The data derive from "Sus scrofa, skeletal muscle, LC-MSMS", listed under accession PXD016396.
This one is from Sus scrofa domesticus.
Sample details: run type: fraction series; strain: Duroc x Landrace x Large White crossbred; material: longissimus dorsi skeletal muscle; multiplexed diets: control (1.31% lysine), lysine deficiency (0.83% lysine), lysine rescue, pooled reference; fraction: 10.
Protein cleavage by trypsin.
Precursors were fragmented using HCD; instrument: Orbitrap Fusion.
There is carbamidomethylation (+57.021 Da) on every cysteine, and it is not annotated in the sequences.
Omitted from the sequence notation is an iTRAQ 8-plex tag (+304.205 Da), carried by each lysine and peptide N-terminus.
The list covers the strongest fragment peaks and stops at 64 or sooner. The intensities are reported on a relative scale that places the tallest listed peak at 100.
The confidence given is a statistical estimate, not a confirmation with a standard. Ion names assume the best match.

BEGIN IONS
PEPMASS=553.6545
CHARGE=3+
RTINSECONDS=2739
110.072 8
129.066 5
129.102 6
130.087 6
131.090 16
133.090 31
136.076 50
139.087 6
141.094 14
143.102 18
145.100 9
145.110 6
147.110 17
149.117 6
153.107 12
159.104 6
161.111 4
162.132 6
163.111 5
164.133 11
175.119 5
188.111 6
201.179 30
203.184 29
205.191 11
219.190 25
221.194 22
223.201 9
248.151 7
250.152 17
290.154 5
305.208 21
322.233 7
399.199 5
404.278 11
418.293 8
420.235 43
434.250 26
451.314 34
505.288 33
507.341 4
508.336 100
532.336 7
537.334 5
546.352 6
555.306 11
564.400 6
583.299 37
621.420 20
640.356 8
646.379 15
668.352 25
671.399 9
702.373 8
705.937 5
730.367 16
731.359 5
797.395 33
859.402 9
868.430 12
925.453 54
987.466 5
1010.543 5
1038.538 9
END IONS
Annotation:
  136.08 imm(Y)
  434.25 b1
  451.31 y1
  505.29 b2
  508.34 y2
  621.42 y3
  640.36 a3
  668.35 b3
  797.40 b4
  868.43 b5
  925.45 b6
  1010.54 a7
  1038.54 b7
Rank 1: EAYEAGLIGK
Estimated probability: 0.99
Competing matches: -
Modifications: only the fixed ones; Molecular formula: C61[13C]14H123N17[15N]2O22; Theoretical neutral mass: 1657.9500 Da; Matched intensity: 41%; Cleavages seen: 9 of 9; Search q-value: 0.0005; Order taken from the database: none